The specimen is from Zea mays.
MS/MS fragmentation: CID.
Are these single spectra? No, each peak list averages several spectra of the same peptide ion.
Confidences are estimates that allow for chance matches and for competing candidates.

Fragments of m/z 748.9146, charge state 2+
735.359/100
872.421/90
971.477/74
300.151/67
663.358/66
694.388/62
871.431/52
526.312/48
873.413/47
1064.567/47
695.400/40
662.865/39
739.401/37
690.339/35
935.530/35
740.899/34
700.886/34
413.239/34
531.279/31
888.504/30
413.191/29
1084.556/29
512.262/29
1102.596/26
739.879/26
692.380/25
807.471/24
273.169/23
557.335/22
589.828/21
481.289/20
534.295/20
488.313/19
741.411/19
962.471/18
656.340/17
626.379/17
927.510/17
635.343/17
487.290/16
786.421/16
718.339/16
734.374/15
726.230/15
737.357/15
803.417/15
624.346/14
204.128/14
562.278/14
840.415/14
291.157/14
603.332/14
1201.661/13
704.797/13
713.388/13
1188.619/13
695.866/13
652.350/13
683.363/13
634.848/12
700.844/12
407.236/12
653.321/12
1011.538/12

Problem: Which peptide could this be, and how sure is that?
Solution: TAFIEQIHATLPR (very strong, 99%)

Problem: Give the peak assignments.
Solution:
- y5, 557.335
- y6, 694.388
- y7, 807.471
- y8, 935.530
- y9, 1064.567
- y11(2+), 662.865
- b5, 562.278
- b6, 690.339
- b7, 803.417
- y6 iso1, 695.400

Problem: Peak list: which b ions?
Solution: b5, b6 and b7.